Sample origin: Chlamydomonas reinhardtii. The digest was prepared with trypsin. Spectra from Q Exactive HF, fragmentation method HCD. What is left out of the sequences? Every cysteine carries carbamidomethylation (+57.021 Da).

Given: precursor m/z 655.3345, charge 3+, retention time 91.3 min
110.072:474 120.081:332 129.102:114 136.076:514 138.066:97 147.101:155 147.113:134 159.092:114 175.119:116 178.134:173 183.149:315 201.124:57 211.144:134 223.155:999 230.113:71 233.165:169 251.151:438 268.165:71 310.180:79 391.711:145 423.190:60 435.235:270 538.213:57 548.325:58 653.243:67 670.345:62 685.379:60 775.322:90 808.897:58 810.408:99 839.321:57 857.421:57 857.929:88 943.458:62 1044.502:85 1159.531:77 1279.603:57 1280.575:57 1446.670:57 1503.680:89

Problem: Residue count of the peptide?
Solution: 17 amino acid residues.

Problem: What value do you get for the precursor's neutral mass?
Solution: 1962.982 Da, from (m/z − 1.00728) × 3.

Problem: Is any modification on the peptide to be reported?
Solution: Negative.

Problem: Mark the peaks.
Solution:
y1: 175.12
y3: 435.24
y4: 548.33
y5: 685.38
y7: 943.46
y8: 1044.50
y9: 1159.53
y12: 1446.67
y13: 1503.68
y14²⁺: 808.90
y15²⁺: 857.42
b2: 251.15
b12: 1279.60
a2: 223.16
int. IP-CO: 183.15
int. SL: 201.12
int. IP: 211.14
int. PLG: 268.17
imm H: 110.07
imm Y: 136.08
y15²⁺ M+1: 857.93

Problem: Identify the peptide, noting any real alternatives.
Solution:
1) HIPLGSSLDTEEHLPYR: confident

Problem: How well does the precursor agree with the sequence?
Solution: Against the calculated m/z of 655.3339, the error is +0.9 ppm.

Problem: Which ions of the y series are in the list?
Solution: y1, y3, y4, y5, y7, y8, y9, y12, y13, y14 and y15.

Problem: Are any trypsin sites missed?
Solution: No.